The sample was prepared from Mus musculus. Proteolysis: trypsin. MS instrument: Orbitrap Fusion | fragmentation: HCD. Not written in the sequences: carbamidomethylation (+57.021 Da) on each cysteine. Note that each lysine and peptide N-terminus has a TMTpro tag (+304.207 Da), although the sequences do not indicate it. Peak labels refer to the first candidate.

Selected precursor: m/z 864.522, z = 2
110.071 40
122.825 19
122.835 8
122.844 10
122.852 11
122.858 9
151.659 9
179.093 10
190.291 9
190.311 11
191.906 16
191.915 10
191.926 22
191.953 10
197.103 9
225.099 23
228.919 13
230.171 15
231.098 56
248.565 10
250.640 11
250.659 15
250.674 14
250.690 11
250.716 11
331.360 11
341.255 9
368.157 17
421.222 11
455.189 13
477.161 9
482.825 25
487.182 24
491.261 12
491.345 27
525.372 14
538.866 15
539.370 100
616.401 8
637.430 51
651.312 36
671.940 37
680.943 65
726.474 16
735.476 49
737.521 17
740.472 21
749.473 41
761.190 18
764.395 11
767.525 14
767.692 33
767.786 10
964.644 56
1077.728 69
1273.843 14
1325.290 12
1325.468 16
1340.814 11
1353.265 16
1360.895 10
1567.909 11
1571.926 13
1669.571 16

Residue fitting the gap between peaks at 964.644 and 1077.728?
The gap amounts to 113.084; the matching residue is leucine or isoleucine (L/I) at residue mass 113.084.

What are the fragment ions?
y2 = 231.10; y3 = 368.16; y4 = 455.19; y6 = 651.31; y7 = 764.40; b1 = 737.52; b3 = 964.64; b4 = 1077.73; b6 = 1273.84; b6(2+) = 637.43; b7 = 1360.90; b7(2+) = 680.94; b8(2+) = 749.47; b7-H2O(2+) = 671.94; b8-H2O(2+) = 740.47; internal SH-CO = 197.10; internal SH = 225.10; internal PVSH = 421.22; Imm-H = 110.07

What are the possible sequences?
KVQIPVSHPD
Match confidence: firm, 99%
Close rivals: n/a

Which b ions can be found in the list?
b1, b3, b4, b6, b7 and b8.